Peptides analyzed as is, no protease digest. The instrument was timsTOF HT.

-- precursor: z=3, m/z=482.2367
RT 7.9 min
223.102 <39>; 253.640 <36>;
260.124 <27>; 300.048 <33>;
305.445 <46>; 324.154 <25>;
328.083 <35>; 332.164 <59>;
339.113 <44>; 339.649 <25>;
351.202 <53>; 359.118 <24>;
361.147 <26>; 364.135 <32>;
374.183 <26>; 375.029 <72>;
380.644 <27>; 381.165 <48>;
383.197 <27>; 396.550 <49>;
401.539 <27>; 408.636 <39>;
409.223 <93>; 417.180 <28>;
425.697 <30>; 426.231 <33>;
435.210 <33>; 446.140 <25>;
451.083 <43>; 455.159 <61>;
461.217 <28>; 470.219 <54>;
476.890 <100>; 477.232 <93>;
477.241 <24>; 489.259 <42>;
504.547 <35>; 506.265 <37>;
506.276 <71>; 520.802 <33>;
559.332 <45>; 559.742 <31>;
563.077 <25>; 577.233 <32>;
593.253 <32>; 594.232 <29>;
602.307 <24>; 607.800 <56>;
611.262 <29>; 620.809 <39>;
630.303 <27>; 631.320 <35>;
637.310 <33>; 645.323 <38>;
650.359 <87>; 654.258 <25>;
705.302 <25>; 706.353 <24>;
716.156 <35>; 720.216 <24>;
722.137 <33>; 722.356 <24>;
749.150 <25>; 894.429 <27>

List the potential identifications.
WGHETKEAPGPVH
Assignment confidence: 99%

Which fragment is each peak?
253.640 y5^2, 351.202 internal-PGPV, 381.165 b3, 409.223 y4, 425.697 b7-18^2, 461.217 b8-18^2, 470.219 b8^2, 506.276 y5, 593.253 b5-18, 611.262 b5, 620.809 y12-18^2, 645.323 b12^2, 706.353 y7

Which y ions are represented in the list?
y4, y5 and y7.